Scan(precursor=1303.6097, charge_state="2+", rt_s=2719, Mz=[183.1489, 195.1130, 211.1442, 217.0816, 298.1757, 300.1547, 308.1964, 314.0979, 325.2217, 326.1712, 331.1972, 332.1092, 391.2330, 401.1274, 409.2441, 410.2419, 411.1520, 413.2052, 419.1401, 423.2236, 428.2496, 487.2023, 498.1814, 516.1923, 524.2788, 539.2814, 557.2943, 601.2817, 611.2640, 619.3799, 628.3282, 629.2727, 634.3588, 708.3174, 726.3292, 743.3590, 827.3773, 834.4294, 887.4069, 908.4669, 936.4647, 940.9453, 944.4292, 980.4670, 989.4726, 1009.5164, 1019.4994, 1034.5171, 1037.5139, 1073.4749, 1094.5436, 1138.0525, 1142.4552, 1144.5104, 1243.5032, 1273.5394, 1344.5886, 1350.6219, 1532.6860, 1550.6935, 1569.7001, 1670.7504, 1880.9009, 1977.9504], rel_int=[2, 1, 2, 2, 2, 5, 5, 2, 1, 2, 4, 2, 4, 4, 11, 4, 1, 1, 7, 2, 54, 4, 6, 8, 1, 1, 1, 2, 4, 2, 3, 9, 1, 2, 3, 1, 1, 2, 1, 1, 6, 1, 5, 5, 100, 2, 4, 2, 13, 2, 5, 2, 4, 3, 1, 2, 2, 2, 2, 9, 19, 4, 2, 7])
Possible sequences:
#1 DSESPLPPLTPQAEAEGGSDAEPPSK (99%)
Modified residues: none
Monoisotopic mass: 2605.2031 Da
Error: +0.7 ppm
Backbone bonds with an ion: 17 of 25
Protein's organism: Homo sapiens
Precursor neutral mass: 2605.205 Da
Residues the ladder does not order: D1-E3, P8-L9, P11-Q12, A13-E14, G18-S19, P24-K26
Matched peaks: {"internal-PL-CO": 183.1489, "internal-PP": 195.1130, "internal-PL": 211.1442, "internal-SE": 217.0816, "internal-SPL": 298.1757, "internal-PLP": 308.1964, "b3-H2O+": 314.0979, "y3+": 331.1972, "b3+": 332.1092, "b4-H2O+": 401.1274, "internal-PPLT": 409.2441, "y4-H2O+": 410.2419, "b4+": 419.1401, "y4+": 428.2496, "b5-H2O+": 498.1814, "b5+": 516.1923, "y5-H2O+": 539.2814, "y5+": 557.2943, "a6+": 601.2817, "b6-H2O+": 611.2640, "internal-PLPPLT": 619.3799, "y6+": 628.3282, "b6+": 629.2727, "internal-PPLTPQ": 634.3588, "b7-H2O+": 708.3174, "b7+": 726.3292, "y7+": 743.3590, "y9+": 887.4069, "a9+": 908.4669, "b9+": 936.4647, "y19++": 940.9453, "y10+": 944.4292, "y20-H2O++": 980.4670, "y20++": 989.4726, "a10+": 1009.5164, "b10-H2O+": 1019.4994, "b10+": 1037.5139, "y11+": 1073.4749, "y22++": 1094.5436, "y23++": 1138.0525, "y12+": 1144.5104, "y14+": 1344.5886, "y16+": 1569.7001, "y17+": 1670.7504, "y20+": 1977.9504}

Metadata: In terms of species, the sample is from Homo sapiens. The digest was prepared with trypsin. The peptide ions were fragmented by HCD.